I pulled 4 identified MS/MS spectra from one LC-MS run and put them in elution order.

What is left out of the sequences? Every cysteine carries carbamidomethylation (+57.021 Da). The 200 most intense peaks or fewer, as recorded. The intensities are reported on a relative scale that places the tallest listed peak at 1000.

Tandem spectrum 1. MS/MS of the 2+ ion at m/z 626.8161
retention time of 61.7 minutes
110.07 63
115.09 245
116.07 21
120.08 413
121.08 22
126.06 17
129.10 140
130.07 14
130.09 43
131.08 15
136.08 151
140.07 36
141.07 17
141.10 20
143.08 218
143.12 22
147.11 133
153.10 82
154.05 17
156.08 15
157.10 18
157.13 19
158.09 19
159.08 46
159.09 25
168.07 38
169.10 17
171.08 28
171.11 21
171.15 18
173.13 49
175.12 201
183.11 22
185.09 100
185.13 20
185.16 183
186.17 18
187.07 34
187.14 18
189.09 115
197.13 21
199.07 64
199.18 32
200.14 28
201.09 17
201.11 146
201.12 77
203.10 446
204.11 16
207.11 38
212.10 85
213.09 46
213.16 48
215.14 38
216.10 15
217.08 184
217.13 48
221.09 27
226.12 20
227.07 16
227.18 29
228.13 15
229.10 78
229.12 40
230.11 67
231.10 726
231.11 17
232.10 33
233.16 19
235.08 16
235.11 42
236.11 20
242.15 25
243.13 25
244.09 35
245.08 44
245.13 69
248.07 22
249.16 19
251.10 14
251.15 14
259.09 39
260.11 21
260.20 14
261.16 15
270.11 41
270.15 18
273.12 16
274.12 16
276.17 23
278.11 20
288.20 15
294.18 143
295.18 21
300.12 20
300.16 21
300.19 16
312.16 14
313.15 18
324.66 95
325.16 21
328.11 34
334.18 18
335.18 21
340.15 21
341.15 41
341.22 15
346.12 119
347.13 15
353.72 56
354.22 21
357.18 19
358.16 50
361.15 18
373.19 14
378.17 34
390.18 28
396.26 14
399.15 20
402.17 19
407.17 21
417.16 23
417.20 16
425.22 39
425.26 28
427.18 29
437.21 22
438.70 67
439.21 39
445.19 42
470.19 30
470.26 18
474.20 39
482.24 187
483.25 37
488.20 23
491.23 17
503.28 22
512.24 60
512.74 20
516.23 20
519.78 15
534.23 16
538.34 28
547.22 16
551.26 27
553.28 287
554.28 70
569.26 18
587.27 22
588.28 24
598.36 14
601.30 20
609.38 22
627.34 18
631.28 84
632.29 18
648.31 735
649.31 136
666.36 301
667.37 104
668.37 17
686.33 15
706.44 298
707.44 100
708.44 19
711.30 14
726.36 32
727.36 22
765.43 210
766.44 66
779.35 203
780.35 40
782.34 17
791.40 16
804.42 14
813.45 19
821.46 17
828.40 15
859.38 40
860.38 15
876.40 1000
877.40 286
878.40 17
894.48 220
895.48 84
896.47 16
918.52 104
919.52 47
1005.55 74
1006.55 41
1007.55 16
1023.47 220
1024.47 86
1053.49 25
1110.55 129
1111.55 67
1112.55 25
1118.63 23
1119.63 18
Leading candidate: AASEEVIAGMFK - high, 99%
Fragment ions: [(120.08, "imm(F)"), (666.36, "y6"), (553.28, "y5"), (115.09, "a2"), (894.48, "y8"), (143.08, "b2"), (765.43, "y7"), (482.24, "y4"), (294.18, "y2"), (129.10, "y1-H2O"), (147.11, "y1"), (1110.55, "y10"), (346.12, "SEE internal"), (667.37, "y6 isotope"), (212.10, "b3-H2O"), (895.48, "y8 isotope"), (554.28, "y5 isotope"), (1111.55, "y10 isotope"), (230.11, "b3"), (766.44, "y7 isotope"), (358.16, "EEV internal"), (130.09, "y1-NH3"), (445.19, "SEEV internal"), (341.15, "b4-H2O"), (425.22, "y3"), (483.25, "y4 isotope"), (328.11, "SEE-H2O internal"), (470.19, "b5-H2O"), (242.15, "IAG internal"), (1112.55, "y10 2nd isotope"), (276.17, "y2-H2O"), (488.20, "b5"), (417.16, "ASEE internal"), (587.27, "b6"), (121.08, "imm(F) isotope"), (407.17, "AGMF internal"), (260.11, "AGM internal"), (295.18, "y2 isotope"), (340.15, "EEV-H2O internal"), (569.26, "b6-H2O"), (668.37, "y6 2nd isotope"), (341.22, "VIAG internal"), (347.13, "SEE internal isotope"), (373.19, "IAGM internal")]
Probable second peptide in the scan: TEFPMPNFDR/2 at m/z 627.29, with y1 175.12, b2 231.10, b3 378.17, y3 437.21, y4 551.26, y5 648.31, y6 779.35, y7 876.40, y8 1023.47

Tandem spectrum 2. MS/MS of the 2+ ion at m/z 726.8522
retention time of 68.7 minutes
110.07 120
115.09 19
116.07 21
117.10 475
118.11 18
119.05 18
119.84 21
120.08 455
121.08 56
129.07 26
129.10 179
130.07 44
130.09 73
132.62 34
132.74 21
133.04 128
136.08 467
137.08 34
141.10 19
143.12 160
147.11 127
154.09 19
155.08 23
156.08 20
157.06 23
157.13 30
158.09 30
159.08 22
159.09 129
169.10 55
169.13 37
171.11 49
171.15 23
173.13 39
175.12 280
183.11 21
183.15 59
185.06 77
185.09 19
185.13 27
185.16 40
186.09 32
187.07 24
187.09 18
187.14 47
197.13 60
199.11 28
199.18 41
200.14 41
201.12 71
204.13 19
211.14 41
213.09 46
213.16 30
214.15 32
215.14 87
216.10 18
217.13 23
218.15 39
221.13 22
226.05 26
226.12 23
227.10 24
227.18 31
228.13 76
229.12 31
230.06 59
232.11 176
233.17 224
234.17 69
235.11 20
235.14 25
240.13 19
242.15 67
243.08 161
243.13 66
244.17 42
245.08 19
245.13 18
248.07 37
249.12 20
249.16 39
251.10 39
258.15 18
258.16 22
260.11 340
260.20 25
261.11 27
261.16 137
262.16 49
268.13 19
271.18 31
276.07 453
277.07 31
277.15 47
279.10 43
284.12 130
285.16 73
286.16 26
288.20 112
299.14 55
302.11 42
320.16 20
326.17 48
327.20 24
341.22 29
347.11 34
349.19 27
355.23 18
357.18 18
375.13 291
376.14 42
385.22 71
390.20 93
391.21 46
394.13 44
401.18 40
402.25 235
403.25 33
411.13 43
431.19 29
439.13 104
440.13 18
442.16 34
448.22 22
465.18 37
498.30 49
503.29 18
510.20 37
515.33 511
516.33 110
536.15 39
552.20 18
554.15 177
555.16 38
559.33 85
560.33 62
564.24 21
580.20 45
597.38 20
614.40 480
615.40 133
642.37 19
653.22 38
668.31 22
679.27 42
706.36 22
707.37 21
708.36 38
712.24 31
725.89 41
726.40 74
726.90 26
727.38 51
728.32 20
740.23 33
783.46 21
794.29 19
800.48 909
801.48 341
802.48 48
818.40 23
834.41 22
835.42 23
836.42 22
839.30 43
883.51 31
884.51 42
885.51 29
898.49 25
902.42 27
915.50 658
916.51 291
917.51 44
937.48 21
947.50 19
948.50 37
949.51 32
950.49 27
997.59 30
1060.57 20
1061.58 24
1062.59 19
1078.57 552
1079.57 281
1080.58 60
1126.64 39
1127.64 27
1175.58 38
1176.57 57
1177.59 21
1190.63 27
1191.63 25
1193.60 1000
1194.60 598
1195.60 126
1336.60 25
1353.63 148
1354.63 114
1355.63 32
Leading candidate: VCDYDWVLNIR - high, 99%
Fragment ions: [(1193.60, "y9"), (800.48, "y6"), (915.50, "y7"), (1194.60, "y9 isotope"), (1078.57, "y8"), (515.33, "y4"), (614.40, "y5"), (136.08, "imm(Y)"), (276.07, "CD internal"), (801.48, "y6 isotope"), (260.11, "b2"), (375.13, "b3"), (916.51, "y7 isotope"), (1079.57, "y8 isotope"), (175.12, "y1"), (402.25, "y3"), (554.15, "CDYD internal"), (232.11, "a2"), (1353.63, "y10"), (615.40, "y5 isotope"), (159.09, "imm(W)"), (133.04, "imm(C(cam))"), (1195.60, "y9 2nd isotope"), (1354.63, "y10 isotope"), (288.20, "y2"), (516.33, "y4 isotope"), (439.13, "CDY internal"), (228.13, "LN internal"), (385.22, "y3-NH3"), (1080.58, "y8 2nd isotope"), (1176.57, "y9-NH3"), (498.30, "y4-NH3"), (802.48, "y6 2nd isotope"), (580.20, "DYDW internal"), (917.51, "y7 2nd isotope"), (394.13, "DYD internal"), (279.10, "DY internal"), (839.30, "b6"), (302.11, "DW internal"), (376.14, "b3 isotope"), (200.14, "LN-CO internal"), (401.18, "DWV internal"), (185.16, "VL-CO internal"), (251.10, "DY-CO internal"), (653.22, "b5"), (1175.58, "y9-H2O"), (555.16, "CDYD internal isotope"), (248.07, "CD-CO internal"), (465.18, "YDW internal"), (137.08, "imm(Y) isotope"), (403.25, "y3 isotope"), (1355.63, "y10 2nd isotope"), (271.18, "y2-NH3"), (277.07, "CD internal isotope"), (158.09, "y1-NH3"), (213.16, "VL internal"), (341.22, "LNI internal"), (261.11, "b2 isotope"), (286.16, "WV internal"), (898.49, "y7-NH3"), (1336.60, "y10-NH3"), (327.20, "VLN internal"), (258.16, "WV-CO internal"), (668.31, "y10-H2O^2"), (783.46, "y6-NH3"), (564.24, "YDWV internal"), (597.38, "y5-NH3"), (440.13, "CDY internal isotope")]
Probable second peptide in the scan: FLEIIQM(ox)PLMAK/2 at m/z 725.40, with y1 147.11, y2 218.15, b2 261.16, y3 349.19, b3 390.20, b4 503.29, y5 559.33, y6 706.36, y8 947.50

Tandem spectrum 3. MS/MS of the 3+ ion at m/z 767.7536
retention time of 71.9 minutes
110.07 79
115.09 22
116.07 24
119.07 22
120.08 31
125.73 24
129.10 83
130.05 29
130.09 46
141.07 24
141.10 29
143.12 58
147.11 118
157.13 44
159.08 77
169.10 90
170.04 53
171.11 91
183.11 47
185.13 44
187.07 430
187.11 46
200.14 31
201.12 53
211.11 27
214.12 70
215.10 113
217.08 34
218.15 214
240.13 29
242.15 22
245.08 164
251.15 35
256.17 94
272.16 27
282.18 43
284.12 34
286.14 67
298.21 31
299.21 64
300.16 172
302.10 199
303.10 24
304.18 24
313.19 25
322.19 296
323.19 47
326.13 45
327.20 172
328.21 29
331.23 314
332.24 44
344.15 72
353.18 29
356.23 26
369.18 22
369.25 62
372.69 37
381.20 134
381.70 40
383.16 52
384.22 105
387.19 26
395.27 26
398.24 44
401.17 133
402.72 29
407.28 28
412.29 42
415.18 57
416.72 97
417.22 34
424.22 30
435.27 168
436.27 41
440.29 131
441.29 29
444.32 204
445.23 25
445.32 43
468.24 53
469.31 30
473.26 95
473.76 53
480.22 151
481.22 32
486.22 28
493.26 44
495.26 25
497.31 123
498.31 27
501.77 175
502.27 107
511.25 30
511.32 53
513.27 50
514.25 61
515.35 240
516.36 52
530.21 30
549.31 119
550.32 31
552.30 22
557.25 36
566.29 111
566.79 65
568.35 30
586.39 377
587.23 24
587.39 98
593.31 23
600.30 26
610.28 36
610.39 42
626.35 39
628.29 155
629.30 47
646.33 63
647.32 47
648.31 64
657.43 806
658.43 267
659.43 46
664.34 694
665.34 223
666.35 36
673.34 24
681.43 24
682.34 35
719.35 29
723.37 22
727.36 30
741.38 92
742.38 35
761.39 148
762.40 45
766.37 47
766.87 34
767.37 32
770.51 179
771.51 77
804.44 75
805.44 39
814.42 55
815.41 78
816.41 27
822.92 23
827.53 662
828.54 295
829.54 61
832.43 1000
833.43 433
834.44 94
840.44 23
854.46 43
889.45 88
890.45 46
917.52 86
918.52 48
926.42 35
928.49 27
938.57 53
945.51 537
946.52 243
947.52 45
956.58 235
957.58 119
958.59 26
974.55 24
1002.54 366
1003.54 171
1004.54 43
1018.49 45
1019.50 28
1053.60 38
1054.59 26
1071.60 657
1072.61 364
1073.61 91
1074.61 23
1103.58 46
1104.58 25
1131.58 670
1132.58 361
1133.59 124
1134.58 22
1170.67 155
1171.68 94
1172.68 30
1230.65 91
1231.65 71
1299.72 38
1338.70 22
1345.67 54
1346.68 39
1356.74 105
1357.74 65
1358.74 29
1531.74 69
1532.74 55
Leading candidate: AIHINDPALGEVDEGIAAAILAK - high, 99%
Fragment ions: [(832.43, "b8"), (657.43, "y7"), (664.34, "b6"), (1131.58, "b11"), (827.53, "y9"), (1071.60, "y11"), (945.51, "b9"), (833.43, "b8 isotope"), (187.07, "GE internal"), (586.39, "y6"), (1002.54, "b10"), (1072.61, "y11 isotope"), (1132.58, "b11 isotope"), (331.23, "y3"), (322.19, "b3"), (828.54, "y9 isotope"), (658.43, "y7 isotope"), (946.52, "b9 isotope"), (515.35, "y5"), (956.58, "y10"), (665.34, "b6 isotope"), (218.15, "y2"), (444.32, "y4"), (302.10, "DEG internal"), (770.51, "y8"), (501.77, "b10^2"), (327.20, "IAAA internal"), (300.16, "LGE internal"), (1003.54, "b10 isotope"), (435.27, "b4"), (245.08, "DE internal"), (1170.67, "y12"), (480.22, "HIND internal"), (761.39, "b7"), (381.20, "b7^2"), (401.17, "GEVD internal"), (1133.59, "b11 2nd isotope"), (549.31, "b5"), (957.58, "y10 isotope"), (147.11, "y1"), (215.10, "VD internal"), (566.29, "b11^2"), (502.27, "b10^2 isotope"), (1356.74, "y14"), (587.39, "y6 isotope"), (416.72, "b8^2"), (473.26, "b9^2"), (256.17, "IAA internal"), (834.44, "b8 2nd isotope"), (1171.68, "y12 isotope"), (171.11, "LG internal"), (1073.61, "y11 2nd isotope"), (1230.65, "b12"), (169.10, "PA internal"), (917.52, "a9"), (129.10, "y1-H2O"), (110.07, "imm(H)"), (815.41, "b8-NH3"), (771.51, "y8 isotope"), (159.08, "GE-CO internal"), (804.44, "a8"), (344.15, "EVD internal"), (1231.65, "b12 isotope"), (214.12, "AAA internal"), (1531.74, "b15"), (286.14, "GEV internal"), (1357.74, "y14 isotope"), (566.79, "b11^2 isotope"), (646.33, "b6-H2O"), (369.25, "AAIL internal"), (829.54, "y9 2nd isotope"), (143.12, "LG-CO internal"), (415.18, "DEGI internal"), (814.42, "b8-H2O"), (1532.74, "b15 isotope"), (1345.67, "b13"), (473.76, "b9^2 isotope"), (468.24, "PALGE internal"), (938.57, "y10-H2O"), (201.12, "y2-NH3"), (516.36, "y5 isotope"), (918.52, "a9 isotope"), (647.32, "b6-NH3"), (323.19, "b3 isotope"), (659.43, "y7 2nd isotope"), (130.09, "y1-NH3"), (1103.58, "a11"), (187.11, "VD-CO internal"), (947.52, "b9 2nd isotope"), (762.40, "b7 isotope"), (326.13, "EVD-H2O internal"), (157.13, "a2"), (493.26, "b10-NH3^2"), (185.13, "b2"), (332.24, "y3 isotope"), (282.18, "PAL internal"), (445.32, "y4 isotope"), (1004.54, "b10 2nd isotope"), (436.27, "b4 isotope"), (381.70, "b7^2 isotope"), (1346.68, "b13 isotope"), (805.44, "a8 isotope"), (1053.60, "y11-H2O"), (1299.72, "y13"), (372.69, "b7-NH3^2"), (666.35, "b6 2nd isotope"), (251.15, "IH internal"), (284.12, "DPA internal"), (217.08, "DE-CO internal"), (417.22, "b8^2 isotope"), (481.22, "HIND internal isotope"), (200.14, "y2-H2O"), (298.21, "AIL internal"), (550.32, "b5 isotope"), (1172.68, "y12 2nd isotope"), (328.21, "IAAA internal isotope"), (1358.74, "y14 2nd isotope"), (141.10, "PA-CO internal"), (407.28, "a4"), (816.41, "b8-NH3 isotope"), (928.49, "b9-NH3"), (958.59, "y10 2nd isotope"), (1104.58, "a11 isotope"), (313.19, "GIAA internal"), (303.10, "DEG internal isotope"), (974.55, "a10"), (304.18, "b3-H2O"), (673.34, "b13^2"), (822.92, "b16^2"), (1074.61, "y11 3rd isotope"), (1134.58, "b11 3rd isotope"), (242.15, "ALG internal")]

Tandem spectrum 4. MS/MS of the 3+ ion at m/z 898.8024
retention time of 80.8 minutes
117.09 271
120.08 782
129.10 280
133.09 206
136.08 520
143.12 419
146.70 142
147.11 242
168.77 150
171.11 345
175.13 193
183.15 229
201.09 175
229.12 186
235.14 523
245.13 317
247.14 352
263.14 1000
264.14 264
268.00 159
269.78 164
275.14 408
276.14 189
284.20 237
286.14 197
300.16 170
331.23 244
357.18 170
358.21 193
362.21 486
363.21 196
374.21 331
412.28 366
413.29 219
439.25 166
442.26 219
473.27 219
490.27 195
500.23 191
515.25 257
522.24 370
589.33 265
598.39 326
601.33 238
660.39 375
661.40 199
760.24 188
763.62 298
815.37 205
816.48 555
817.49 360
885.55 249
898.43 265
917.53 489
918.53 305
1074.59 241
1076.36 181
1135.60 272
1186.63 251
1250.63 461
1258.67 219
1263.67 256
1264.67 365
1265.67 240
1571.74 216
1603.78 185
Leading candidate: VYVVGAISDAVAAEVDAM(ox)TGVTVEALK - fairly high, 90%
Fragment ions: [(263.14, "b2"), (816.48, "y8"), (235.14, "a2"), (136.08, "imm(Y)"), (917.53, "y9"), (362.21, "b3"), (1250.63, "y12"), (660.39, "y6"), (817.49, "y8 isotope"), (245.13, "b2-H2O"), (918.53, "y9 isotope"), (129.10, "y1-H2O"), (1135.60, "y11"), (589.33, "b6"), (264.14, "b2 isotope"), (1186.63, "y12-CH4SO"), (331.23, "y3"), (147.11, "y1"), (1074.59, "b11"), (442.26, "y4-H2O"), (661.40, "y6 isotope"), (286.14, "DAV internal"), (363.21, "b3 isotope"), (1603.78, "y16-NH3"), (300.16, "AEV internal"), (357.18, "DAVA internal")]

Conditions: Peptides were generated by digestion with trypsin. Fragment spectra were generated by HCD and measured on Orbitrap Exploris 480.